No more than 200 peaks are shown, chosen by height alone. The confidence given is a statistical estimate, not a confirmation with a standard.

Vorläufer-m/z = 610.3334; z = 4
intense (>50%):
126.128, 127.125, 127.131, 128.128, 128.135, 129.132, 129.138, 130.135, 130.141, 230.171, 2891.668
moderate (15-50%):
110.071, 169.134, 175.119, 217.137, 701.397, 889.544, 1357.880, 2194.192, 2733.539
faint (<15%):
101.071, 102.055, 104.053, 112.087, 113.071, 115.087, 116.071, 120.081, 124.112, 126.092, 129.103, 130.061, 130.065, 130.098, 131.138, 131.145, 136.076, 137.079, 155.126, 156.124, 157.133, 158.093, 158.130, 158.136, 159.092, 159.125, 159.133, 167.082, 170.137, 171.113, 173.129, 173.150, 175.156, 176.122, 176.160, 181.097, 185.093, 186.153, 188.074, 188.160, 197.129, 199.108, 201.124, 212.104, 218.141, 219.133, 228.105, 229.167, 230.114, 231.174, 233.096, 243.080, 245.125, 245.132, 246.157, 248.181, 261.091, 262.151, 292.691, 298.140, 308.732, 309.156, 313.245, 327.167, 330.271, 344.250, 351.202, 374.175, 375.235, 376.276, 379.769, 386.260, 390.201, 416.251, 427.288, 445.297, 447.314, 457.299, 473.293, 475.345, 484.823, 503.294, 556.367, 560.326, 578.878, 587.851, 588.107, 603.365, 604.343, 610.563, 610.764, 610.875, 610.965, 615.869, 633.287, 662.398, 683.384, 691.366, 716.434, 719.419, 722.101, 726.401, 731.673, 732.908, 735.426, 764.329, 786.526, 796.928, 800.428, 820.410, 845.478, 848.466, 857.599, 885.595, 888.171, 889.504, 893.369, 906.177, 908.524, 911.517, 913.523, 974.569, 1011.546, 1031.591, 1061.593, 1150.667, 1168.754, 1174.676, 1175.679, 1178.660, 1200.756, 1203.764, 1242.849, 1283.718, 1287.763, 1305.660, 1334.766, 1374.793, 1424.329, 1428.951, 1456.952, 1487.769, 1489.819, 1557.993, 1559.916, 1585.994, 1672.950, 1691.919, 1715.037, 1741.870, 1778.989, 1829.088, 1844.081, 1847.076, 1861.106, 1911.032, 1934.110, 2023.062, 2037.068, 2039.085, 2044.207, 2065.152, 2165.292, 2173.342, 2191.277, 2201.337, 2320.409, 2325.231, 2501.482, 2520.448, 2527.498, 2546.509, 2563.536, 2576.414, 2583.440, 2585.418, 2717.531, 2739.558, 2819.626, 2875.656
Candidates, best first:
1. [TMT6plex]-C[Carbamidomethyl]QDMEYTIK[TMT6plex]NLHAK[TMT6plex] (fairly confident, 90%)
Formula: C98[13C]12H179N24[15N]3O30S2
Intensity explained: 50%
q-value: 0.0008
From protein: Angiomotin-like protein 1 (AMOTL1, Q8IY63)
Protein positions: 748-761
Precursor neutral mass: 2437.304 Da
Order not fixed by the main ion series: Q2-D3, Y6-I8, K9-N10
Peak annotations: 376.276 -> y1, 447.314 -> y2, 292.691 -> y3^2, 1168.754 -> y6, 390.201 -> b1, 633.287 -> b3, 764.329 -> b4, 893.369 -> b5, 1741.870 -> b10, 101.071 -> immonium Q, 102.055 -> immonium E, 104.053 -> immonium M, 110.071 -> immonium H, 136.076 -> immonium Y, 230.171 -> whole tag, 126.128 -> tag reporter, 127.125 -> tag reporter, 127.131 -> tag reporter, 128.128 -> tag reporter, 128.135 -> tag reporter, 129.132 -> tag reporter, 129.138 -> tag reporter, 130.135 -> tag reporter, 130.141 -> tag reporter, 131.138 -> tag reporter, 131.145 -> tag reporter, 137.079 -> immonium Y+i, 231.174 -> whole tag+i

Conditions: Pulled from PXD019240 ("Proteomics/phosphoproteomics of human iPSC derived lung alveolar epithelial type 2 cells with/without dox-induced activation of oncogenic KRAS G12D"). The sample is from Homo sapiens. The sample: strain: iPSC line with NKX2-1 GFP and SFTPC tdTomato reporters; material: iPSC-derived alveolar epithelial type 2 cells; genotype: doxycycline-inducible KRAS G12D in AAVS1; extract: whole proteome; tmt mix: doxycycline vs vehicle. Enzymatic digestion was performed using trypsin. Mass spectrometer: Q Exactive HF-X. Fragment peaks have been charge-reduced to 1+ wherever their charge could be determined.